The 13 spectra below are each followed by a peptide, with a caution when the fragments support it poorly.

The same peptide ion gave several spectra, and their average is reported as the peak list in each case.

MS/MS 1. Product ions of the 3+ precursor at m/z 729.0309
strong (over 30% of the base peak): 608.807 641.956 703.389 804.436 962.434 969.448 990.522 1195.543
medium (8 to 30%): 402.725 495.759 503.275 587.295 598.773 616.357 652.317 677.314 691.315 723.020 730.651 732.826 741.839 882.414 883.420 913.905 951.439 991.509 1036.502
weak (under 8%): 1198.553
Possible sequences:
* ILC[Carbamidomethyl]MHGGLSPEWTSLDQIK [0.90]
Bond coverage: 7 of 18
Peak labels:
| m/z | ion |
|---|---|
| 503.28 | y(4) |
| 616.36 | y(5) |
| 703.39 | y(6) |
| 804.44 | y(7) |
| 402.73 | y(7)++ |
| 990.52 | y(8) |
| 495.76 | y(8)++ |
| 608.81 | y(10)++ |
| 652.32 | y(11)++ |
| 882.41 | b(8) |
| 969.45 | b(9) |
| 1195.54 | b(11) |
| 691.32 | b(12)++ |
| 741.84 | b(13)++ |
| 951.44 | b(9)-H2O |
| 732.83 | b(13)-H2O++ |
| 723.02 | precursor-H2O+++ |
| 883.42 | b(8) iso1 |
| 991.51 | y(8) iso1 |

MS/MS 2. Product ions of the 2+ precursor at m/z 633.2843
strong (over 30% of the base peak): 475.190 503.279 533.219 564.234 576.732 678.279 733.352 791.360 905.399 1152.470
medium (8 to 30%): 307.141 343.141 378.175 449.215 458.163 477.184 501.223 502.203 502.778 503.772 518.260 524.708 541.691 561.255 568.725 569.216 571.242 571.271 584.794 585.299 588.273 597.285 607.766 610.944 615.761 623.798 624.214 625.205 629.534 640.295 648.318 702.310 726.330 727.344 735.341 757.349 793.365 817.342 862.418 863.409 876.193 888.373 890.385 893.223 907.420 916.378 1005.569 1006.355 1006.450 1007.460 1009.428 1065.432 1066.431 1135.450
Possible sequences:
* ISC[Carbamidomethyl]NLNN[Deamidated]AAC[Carbamidomethyl]K [0.98]
Bond coverage: 9 of 10
Peak labels:
| m/z | ion |
|---|---|
| 307.14 | y(2) |
| 378.18 | y(3) |
| 449.22 | y(4) |
| 564.23 | y(5) |
| 678.28 | y(6) |
| 791.36 | y(7) |
| 905.40 | y(8) |
| 1065.43 | y(9) |
| 533.22 | y(9)++ |
| 1152.47 | y(10) |
| 576.73 | y(10)++ |
| 475.19 | b(4) |
| 588.27 | b(5) |
| 702.31 | b(6) |
| 817.34 | b(7) |
| 888.37 | b(8) |
| 524.71 | y(9)-NH3++ |
| 1135.45 | y(10)-NH3 |
| 343.14 | b(3)-H2O |
| 458.16 | b(4)-NH3 |
| 571.24 | b(5)-NH3 |
| 502.20 | int. C[Carbamidomethyl]NLN |
| 1066.43 | y(9) iso1 |

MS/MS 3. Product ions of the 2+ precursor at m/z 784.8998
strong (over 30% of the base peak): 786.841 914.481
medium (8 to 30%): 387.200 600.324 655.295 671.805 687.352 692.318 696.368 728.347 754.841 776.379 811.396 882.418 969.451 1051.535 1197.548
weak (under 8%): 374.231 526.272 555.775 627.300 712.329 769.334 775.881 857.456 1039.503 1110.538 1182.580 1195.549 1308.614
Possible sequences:
* ILC[Carbamidomethyl]MHGGLSPELNK [0.99]
Bond coverage: 11 of 13 | Source protein: Serine/threonine-protein phosphatase PP1 (PP1, P22198)
Peak labels:
| m/z | ion |
|---|---|
| 374.23 | y(3) |
| 600.32 | y(5) |
| 687.35 | y(6) |
| 857.46 | y(8) |
| 914.48 | y(9) |
| 1051.54 | y(10) |
| 526.27 | y(10)++ |
| 1182.58 | y(11) |
| 671.81 | y(12)++ |
| 728.35 | y(13)++ |
| 387.20 | b(3) |
| 655.30 | b(5) |
| 769.33 | b(7) |
| 882.42 | b(8) |
| 969.45 | b(9) |
| 1195.55 | b(11) |
| 1308.61 | b(12) |
| 627.30 | a(5) |
| 775.88 | precursor-H2O++ |
| 776.38 | precursor-NH3++ |

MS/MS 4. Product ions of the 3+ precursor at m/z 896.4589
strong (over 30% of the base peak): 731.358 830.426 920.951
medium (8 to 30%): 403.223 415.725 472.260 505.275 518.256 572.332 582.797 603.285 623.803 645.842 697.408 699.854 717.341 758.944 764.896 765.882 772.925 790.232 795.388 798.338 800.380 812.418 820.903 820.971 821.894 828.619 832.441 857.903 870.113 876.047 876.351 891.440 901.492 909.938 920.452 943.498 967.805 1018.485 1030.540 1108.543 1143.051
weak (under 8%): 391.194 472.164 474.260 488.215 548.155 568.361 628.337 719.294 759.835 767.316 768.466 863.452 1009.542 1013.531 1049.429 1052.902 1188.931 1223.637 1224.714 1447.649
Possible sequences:
* ILLLDEATSALDADSESIVQEALDR [0.90]
Bond coverage: 11 of 24
Peak labels:
| m/z | ion |
|---|---|
| 403.22 | y(3) |
| 474.26 | y(4) |
| 603.29 | y(5) |
| 731.36 | y(6) |
| 830.43 | y(7) |
| 415.73 | y(7)++ |
| 943.50 | y(8) |
| 472.26 | y(8)++ |
| 1030.54 | y(9) |
| 623.80 | y(11)++ |
| 909.94 | y(17)++ |
| 568.36 | b(5) |
| 697.41 | b(6) |
| 812.42 | y(7)-H2O |
| 1013.53 | y(9)-NH3 |
| 821.89 | y(15)-H2O++ |
| 857.90 | y(16)-NH3++ |
| 1009.54 | b(10)-H2O |

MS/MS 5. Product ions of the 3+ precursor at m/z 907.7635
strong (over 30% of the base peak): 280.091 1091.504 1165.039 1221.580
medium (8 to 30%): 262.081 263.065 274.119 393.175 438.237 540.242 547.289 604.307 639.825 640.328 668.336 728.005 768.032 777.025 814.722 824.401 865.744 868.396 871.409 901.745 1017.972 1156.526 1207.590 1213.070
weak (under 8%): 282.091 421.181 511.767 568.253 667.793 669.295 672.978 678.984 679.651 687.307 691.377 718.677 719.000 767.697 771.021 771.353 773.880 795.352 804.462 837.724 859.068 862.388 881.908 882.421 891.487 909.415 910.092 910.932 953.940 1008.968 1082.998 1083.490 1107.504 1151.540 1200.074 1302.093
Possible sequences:
* KHTAPGVLSMANAGPNTN[Deamidated]GSQFFIC[Carbamidomethyl]T [0.98]
Bond coverage: 17 of 25
Peak labels:
| m/z | ion |
|---|---|
| 280.09 | y(2) |
| 393.18 | y(3) |
| 540.24 | y(4) |
| 687.31 | y(5) |
| 438.24 | b(4) |
| 691.38 | b(7) |
| 804.46 | b(8) |
| 891.49 | b(9) |
| 511.77 | b(10)++ |
| 547.29 | b(11)++ |
| 604.31 | b(12)++ |
| 639.83 | b(13)++ |
| 668.34 | b(14)++ |
| 773.88 | b(16)++ |
| 824.40 | b(17)++ |
| 881.91 | b(18)++ |
| 953.94 | b(20)++ |
| 1017.97 | b(21)++ |
| 1091.50 | b(22)++ |
| 1165.04 | b(23)++ |
| 1221.58 | b(24)++ |
| 262.08 | y(2)-H2O |
| 669.30 | y(5)-H2O |
| 1008.97 | b(21)-H2O++ |
| 1083.00 | b(22)-NH3++ |
| 1156.53 | b(23)-NH3++ |
| 1213.07 | b(24)-NH3++ |
| 901.75 | precursor-H2O+++ |
| 274.12 | int. IC[Carbamidomethyl] |
| 421.18 | int. FIC[Carbamidomethyl] |
| 568.25 | int. FFIC[Carbamidomethyl] |
| 640.33 | b(13)++ iso1 |
| 882.42 | b(18)++ iso1 |
| 1083.49 | b(22)-NH3++ iso1 |

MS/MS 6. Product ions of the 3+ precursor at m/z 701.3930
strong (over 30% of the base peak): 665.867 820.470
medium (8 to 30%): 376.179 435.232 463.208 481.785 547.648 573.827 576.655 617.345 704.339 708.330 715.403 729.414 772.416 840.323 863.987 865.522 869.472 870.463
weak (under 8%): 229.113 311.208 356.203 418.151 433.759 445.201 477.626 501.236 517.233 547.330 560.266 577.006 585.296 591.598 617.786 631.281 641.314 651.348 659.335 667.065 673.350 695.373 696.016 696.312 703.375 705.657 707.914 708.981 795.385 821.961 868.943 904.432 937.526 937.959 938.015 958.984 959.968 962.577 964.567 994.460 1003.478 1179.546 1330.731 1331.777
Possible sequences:
* LDFSPIVPSPSPPASKPPLR [0.99]
Bond coverage: 10 of 19
Peak labels:
| m/z | ion |
|---|---|
| 865.52 | y(8) |
| 962.58 | y(9) |
| 481.79 | y(9)++ |
| 573.83 | y(11)++ |
| 617.35 | y(12)++ |
| 1330.73 | y(13) |
| 665.87 | y(13)++ |
| 715.40 | y(14)++ |
| 820.47 | y(16)++ |
| 863.99 | y(17)++ |
| 937.53 | y(18)++ |
| 229.11 | b(2) |
| 376.18 | b(3) |
| 463.21 | b(4) |
| 560.27 | b(5) |
| 673.35 | b(6) |
| 772.42 | b(7) |
| 869.47 | b(8) |
| 445.20 | b(4)-H2O |
| 695.37 | precursor-H2O+++ |
| 870.46 | b(8) iso1 |
| 938.02 | y(18)++ iso1 |

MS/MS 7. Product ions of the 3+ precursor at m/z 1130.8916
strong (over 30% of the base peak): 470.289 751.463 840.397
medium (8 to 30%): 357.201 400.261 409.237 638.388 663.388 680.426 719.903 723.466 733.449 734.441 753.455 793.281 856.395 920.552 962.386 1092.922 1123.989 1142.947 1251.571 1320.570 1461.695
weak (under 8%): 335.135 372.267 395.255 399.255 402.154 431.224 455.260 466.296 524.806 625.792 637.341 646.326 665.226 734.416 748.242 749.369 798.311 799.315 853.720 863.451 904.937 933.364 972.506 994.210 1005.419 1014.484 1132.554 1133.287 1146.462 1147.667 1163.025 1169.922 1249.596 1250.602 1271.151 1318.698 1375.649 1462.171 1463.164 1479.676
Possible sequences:
* LATIAPAIPAAGVGDDDYPSFVFGNYMEVYVK [0.90]
Bond coverage: 9 of 31
Peak labels:
| m/z | ion |
|---|---|
| 409.24 | y(3) |
| 637.34 | y(5) |
| 1249.60 | y(10) |
| 840.40 | y(14)++ |
| 1320.57 | y(24)++ |
| 399.26 | b(4) |
| 470.29 | b(5) |
| 638.39 | b(7) |
| 751.46 | b(8) |
| 1318.70 | b(15) |
| 733.45 | b(8)-H2O |
| 723.47 | a(8) |
| 335.14 | int. GNY |
| 357.20 | int. ATIA |
| 431.22 | int. PSFV |
| 734.44 | b(8)-H2O iso1 |
| 1250.60 | y(10) iso1 |

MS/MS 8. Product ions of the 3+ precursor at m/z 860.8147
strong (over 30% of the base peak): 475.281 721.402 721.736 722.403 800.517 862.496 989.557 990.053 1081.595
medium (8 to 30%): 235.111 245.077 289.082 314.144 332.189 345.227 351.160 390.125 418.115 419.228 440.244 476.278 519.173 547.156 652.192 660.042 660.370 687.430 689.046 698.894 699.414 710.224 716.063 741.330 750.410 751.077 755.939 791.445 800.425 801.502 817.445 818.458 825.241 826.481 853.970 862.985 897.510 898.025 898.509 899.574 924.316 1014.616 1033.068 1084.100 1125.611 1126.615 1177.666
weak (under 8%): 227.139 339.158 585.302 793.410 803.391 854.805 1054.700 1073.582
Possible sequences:
* LAFSPSPSAAAALPAAALRPFLDAVR [0.90]
Bond coverage: 9 of 25
Peak labels:
| m/z | ion |
|---|---|
| 345.23 | y(3) |
| 817.45 | y(7) |
| 698.89 | y(13)++ |
| 826.48 | y(16)++ |
| 897.51 | y(18)++ |
| 989.56 | y(20)++ |
| 1033.07 | y(21)++ |
| 1081.60 | y(22)++ |
| 750.41 | y(23)+++ |
| 332.19 | b(3) |
| 419.23 | b(4) |
| 800.43 | y(7)-NH3 |
| 585.30 | b(6)-H2O |
| 854.81 | precursor-H2O+++ |
| 818.46 | y(7) iso1 |
| 898.03 | y(18)++ iso1 |
| 990.05 | y(20)++ iso1 |

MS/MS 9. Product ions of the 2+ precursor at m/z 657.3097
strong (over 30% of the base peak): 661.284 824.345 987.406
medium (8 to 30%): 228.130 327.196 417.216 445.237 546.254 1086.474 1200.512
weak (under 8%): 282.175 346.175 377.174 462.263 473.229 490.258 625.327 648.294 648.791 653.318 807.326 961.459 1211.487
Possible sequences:
* INVYYN[Deamidated]EAGGGR [0.99]
Bond coverage: 8 of 11
Peak labels:
| m/z | ion |
|---|---|
| 346.18 | y(4) |
| 417.22 | y(5) |
| 546.25 | y(6) |
| 661.28 | y(7) |
| 824.35 | y(8) |
| 987.41 | y(9) |
| 1086.47 | y(10) |
| 1200.51 | y(11) |
| 228.13 | b(2) |
| 327.20 | b(3) |
| 490.26 | b(4) |
| 653.32 | b(5) |
| 807.33 | y(8)-NH3 |
| 473.23 | b(4)-NH3 |
| 462.26 | a(4) |
| 625.33 | a(5) |
| 648.29 | precursor-H2O++ |
| 648.79 | precursor-NH3++ |
| 377.17 | int. NVY |

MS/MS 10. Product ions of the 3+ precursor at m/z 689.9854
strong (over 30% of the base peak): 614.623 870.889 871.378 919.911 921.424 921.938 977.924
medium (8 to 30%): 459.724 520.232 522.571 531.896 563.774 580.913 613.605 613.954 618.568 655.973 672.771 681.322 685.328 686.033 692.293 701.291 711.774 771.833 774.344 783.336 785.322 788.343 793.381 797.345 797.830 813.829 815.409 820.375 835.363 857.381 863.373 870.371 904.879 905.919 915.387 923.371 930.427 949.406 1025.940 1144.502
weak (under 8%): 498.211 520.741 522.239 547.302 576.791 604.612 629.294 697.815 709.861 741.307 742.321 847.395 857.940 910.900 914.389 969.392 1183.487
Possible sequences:
* LGADWLHMDIMDGHFVPN [0.90]
Bond coverage: 8 of 17
Peak labels:
| m/z | ion |
|---|---|
| 1144.50 | y(10) |
| 949.41 | y(16)++ |
| 977.92 | y(17)++ |
| 793.38 | b(7) |
| 520.23 | b(9)++ |
| 576.79 | b(10)++ |
| 870.37 | b(15)++ |
| 919.91 | b(16)++ |
| 697.82 | y(12)-H2O++ |
| 847.40 | y(14)-H2O++ |
| 904.88 | y(15)-H2O++ |
| 969.39 | y(17)-NH3++ |
| 910.90 | b(16)-H2O++ |
| 520.74 | b(9)++ iso1 |

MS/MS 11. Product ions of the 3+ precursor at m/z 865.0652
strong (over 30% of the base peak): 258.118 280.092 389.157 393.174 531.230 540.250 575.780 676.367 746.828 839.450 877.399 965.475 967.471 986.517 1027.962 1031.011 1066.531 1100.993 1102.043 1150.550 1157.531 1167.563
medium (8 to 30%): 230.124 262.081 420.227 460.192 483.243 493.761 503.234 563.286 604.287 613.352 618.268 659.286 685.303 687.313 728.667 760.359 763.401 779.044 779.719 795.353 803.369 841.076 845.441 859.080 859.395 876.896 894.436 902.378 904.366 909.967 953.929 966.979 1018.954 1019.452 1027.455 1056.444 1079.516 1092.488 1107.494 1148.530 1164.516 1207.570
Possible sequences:
* HTAPGVLSMANAGPNTN[Deamidated]GSQFFIC[Carbamidomethyl]T [0.90]
Bond coverage: 13 of 24
Peak labels:
| m/z | ion |
|---|---|
| 280.09 | y(2) |
| 393.17 | y(3) |
| 540.25 | y(4) |
| 687.31 | y(5) |
| 563.29 | b(6) |
| 676.37 | b(7) |
| 763.40 | b(8) |
| 894.44 | b(9) |
| 965.48 | b(10) |
| 483.24 | b(10)++ |
| 1079.52 | b(11) |
| 1150.55 | b(12) |
| 575.78 | b(12)++ |
| 1207.57 | b(13) |
| 604.29 | b(13)++ |
| 760.36 | b(16)++ |
| 953.93 | b(20)++ |
| 1027.46 | b(21)++ |
| 1100.99 | b(22)++ |
| 1157.53 | b(23)++ |
| 262.08 | y(2)-H2O |
| 1056.44 | y(9)-H2O |
| 1018.95 | b(21)-NH3++ |
| 1092.49 | b(22)-NH3++ |
| 1148.53 | b(23)-H2O++ |
| 1019.45 | b(21)-NH3++ iso1 |
| 1027.96 | b(21)++ iso1 |

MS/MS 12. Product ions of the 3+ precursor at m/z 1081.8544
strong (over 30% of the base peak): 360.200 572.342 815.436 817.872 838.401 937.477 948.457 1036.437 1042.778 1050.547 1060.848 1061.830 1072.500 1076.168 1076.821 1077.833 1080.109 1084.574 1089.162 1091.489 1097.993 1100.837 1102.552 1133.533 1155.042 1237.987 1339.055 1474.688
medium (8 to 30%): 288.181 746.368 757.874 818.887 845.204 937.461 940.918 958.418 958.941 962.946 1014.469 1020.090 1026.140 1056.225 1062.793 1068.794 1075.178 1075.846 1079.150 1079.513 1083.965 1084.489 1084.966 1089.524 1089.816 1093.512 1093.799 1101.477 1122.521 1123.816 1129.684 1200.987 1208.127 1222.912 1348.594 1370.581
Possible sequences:
* LDDHFPLVIWQTGSGTQSNM[Oxidation]NANEVIANR [0.90]
Bond coverage: 9 of 28
Peak labels:
| m/z | ion |
|---|---|
| 360.20 | y(3) |
| 572.34 | y(5) |
| 815.44 | y(7) |
| 1348.59 | y(12) |
| 817.87 | y(15)++ |
| 838.40 | b(7) |
| 937.48 | b(8) |
| 1050.55 | b(9) |
| 948.46 | b(17)++ |
| 1122.52 | b(20)++ |
| 1075.85 | precursor-H2O+++ |
| 1076.17 | precursor-NH3+++ |

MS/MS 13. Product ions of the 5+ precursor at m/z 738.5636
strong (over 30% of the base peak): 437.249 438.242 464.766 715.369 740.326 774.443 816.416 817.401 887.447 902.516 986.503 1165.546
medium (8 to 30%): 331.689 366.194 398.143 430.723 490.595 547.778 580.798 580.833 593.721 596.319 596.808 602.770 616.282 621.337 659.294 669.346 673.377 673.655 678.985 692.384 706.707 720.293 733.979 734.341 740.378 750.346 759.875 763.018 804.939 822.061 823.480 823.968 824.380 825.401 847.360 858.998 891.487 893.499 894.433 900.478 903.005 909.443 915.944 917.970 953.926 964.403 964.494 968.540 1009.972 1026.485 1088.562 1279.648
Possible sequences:
* KHTAPGVLSMANAGPNTN[Deamidated]GSQFFIC[Carbamidomethyl]TVATPWLDGK [0.45]
* KHTAPGVLSMAN[Deamidated]AGPNTNGSQFFIC[Carbamidomethyl]TVATPWLDGK [0.10]
* something else [0.45]
Peak labels (first sequence):
| m/z | ion |
|---|---|
| 715.37 | y(6) |
| 816.42 | y(7) |
| 887.45 | y(8) |
| 986.50 | y(9) |
| 438.24 | b(4) |
| 891.49 | b(9) |
| 953.93 | b(20)++ |
| 678.99 | b(21)+++ |
| 673.38 | b(7)-H2O |
| 437.25 | b(9)-H2O++ |

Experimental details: Species: Zea mays. Fragmentation method: CID.